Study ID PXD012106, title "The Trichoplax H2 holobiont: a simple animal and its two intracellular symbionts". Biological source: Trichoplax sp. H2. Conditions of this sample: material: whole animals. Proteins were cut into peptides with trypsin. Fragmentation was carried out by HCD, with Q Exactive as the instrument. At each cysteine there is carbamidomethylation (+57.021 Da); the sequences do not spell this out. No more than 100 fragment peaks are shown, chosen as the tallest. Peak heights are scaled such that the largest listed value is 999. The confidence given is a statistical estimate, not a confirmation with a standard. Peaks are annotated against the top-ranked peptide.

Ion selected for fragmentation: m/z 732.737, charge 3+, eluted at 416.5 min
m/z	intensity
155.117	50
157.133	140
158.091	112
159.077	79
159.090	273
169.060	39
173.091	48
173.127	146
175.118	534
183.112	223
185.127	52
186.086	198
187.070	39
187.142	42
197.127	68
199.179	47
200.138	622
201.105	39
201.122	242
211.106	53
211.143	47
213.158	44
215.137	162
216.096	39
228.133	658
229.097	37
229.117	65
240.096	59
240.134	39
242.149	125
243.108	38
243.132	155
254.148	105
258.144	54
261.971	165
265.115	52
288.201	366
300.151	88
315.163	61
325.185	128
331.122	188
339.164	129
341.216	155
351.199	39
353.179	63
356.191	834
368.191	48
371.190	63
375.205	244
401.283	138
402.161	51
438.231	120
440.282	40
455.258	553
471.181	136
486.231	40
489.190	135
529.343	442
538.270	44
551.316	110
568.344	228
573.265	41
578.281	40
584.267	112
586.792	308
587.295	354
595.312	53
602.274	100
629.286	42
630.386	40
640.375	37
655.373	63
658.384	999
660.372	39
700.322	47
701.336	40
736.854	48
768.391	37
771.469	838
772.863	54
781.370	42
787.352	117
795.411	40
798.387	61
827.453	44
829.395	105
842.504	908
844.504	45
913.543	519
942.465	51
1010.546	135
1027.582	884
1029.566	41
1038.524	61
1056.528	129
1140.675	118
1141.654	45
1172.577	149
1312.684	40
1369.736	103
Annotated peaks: 175.118 [y1 +R]; 288.201 [y2 +L]; 401.283 [y3 +L]; 529.343 [y4 +Q]; 658.384 [y5 +E]; 771.469 [y6 +I]; 842.504 [y7 +A]; 913.543 [y8 +A]; 1027.582 [y9 +N]; 1140.675 [y10 +I]; 1369.736 [y13 +GGD]; 228.133 [b2 +NL]; 356.191 [b3 +Q]; 455.258 [b4 +V]; 568.344 [b5 +L]; 655.373 [b6 +S]; 827.453 [b8 +AT]; 1056.528 [b11 +GGD]; 158.091 [y1-NH3]; 640.375 [y5-H2O]; 211.106 [b2-NH3]; 339.164 [b3-NH3]; 438.231 [b4-NH3]; 551.316 [b5-NH3]; 1038.524 [b11-H2O]; 200.138 [a2]; 157.133 [internal AI-CO]; 159.077 [internal SA]; 173.091 [internal AT]; 173.127 [internal LS-CO]; 183.112 [internal LS-H2O]; 185.127 [internal AI]; 186.086 [internal NA]; 201.122 [internal LS]; 213.158 [internal VL]; 215.137 [internal IE-CO]; 216.096 [internal TGG]; 229.117 [internal DI]; 242.149 [internal LQ]; 243.132 [internal IE]; 331.122 [internal TGGD]; 341.216 [internal LQV]; 353.179 [internal IEQ-H2O]; 371.190 [internal IEQ]
Best match: NLQVLSATGGDINAAIEQLLR
Confidence: 0.99
Other possibilities: n/a
Formula: C94H162N28O32; Calculated mass: 2195.1910 Da; Share of listed intensity explained: 72%; Source protein: Ubiquilin (TRIADDRAFT_63757, B3RS95); Residues whose order the peaks leave open: N1-L2, A7-T8, G9-D11